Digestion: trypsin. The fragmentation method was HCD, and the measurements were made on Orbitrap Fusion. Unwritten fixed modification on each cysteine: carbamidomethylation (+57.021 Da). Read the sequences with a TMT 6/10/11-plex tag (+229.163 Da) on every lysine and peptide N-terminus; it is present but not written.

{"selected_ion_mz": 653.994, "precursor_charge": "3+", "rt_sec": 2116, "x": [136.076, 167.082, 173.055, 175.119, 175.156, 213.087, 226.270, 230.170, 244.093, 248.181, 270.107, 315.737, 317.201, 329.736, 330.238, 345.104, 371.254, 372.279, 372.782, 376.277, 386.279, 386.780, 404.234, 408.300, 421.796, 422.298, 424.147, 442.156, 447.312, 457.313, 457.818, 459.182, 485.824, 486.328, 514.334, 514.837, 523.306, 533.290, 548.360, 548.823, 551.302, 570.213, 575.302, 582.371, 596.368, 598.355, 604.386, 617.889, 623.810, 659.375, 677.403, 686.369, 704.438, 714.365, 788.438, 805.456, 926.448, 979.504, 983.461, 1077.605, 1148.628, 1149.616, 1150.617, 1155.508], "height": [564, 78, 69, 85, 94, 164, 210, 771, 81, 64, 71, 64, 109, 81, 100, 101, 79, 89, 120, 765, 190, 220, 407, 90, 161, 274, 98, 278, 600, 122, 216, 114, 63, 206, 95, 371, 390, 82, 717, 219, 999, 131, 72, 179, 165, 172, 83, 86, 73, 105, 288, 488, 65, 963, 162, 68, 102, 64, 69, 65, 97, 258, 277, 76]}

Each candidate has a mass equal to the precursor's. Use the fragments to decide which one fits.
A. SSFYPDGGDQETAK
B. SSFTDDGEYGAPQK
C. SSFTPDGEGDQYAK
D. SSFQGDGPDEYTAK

A fits best.

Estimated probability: 99%
Ions assigned:
m/z 136.076: Y immonium
m/z 173.055: int(DG)
m/z 213.087: int(PD)
m/z 230.170: cleaved tag
m/z 244.093: int(DQ)
m/z 270.107: int(PDG)
m/z 317.201: b1
m/z 345.104: int(DGGD)
m/z 376.277: y1
m/z 404.234: b2
m/z 442.156: int(PDGGD)
m/z 447.312: y2
m/z 523.306: a3
m/z 533.290: b3-H2O
m/z 548.360: y3
m/z 551.302: b3
m/z 570.213: int(PDGGDQ)
m/z 623.810: y10^2+
m/z 677.403: y4
m/z 686.369: a4
m/z 714.365: b4
m/z 788.438: y5-NH3
m/z 805.456: y5
m/z 926.448: b6
m/z 983.461: b7
m/z 1155.508: b9